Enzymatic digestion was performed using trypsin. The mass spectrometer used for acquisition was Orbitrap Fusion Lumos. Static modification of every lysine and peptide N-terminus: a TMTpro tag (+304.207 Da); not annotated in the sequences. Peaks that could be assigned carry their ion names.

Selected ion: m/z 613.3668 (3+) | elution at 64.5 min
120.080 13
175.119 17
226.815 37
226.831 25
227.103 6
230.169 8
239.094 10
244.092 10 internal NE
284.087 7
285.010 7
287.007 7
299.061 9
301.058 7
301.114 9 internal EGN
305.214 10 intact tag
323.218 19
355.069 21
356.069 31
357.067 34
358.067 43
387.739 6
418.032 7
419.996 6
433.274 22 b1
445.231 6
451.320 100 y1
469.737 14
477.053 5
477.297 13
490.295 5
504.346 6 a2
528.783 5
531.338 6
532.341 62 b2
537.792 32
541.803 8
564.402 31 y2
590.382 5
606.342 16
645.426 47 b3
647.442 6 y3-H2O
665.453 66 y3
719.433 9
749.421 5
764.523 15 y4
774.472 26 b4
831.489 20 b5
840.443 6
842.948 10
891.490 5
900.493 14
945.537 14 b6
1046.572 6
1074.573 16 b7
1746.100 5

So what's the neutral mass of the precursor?
Evaluating 3 × (m/z − 1.00728) gives 1837.079 Da.

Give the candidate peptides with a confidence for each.
QVLEGNEVTLK
Certainty: high
Other candidates: none

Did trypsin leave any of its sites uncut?
Count: 0.

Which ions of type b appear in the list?
b1, b2, b3, b4, b5, b6 and b7.

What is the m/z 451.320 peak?
Peak at m/z 451.320, assigned y1: the last residue (K), charge 1+.

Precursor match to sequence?
Compared with the calculated m/z (613.3675), the error amounts to -1.1 ppm.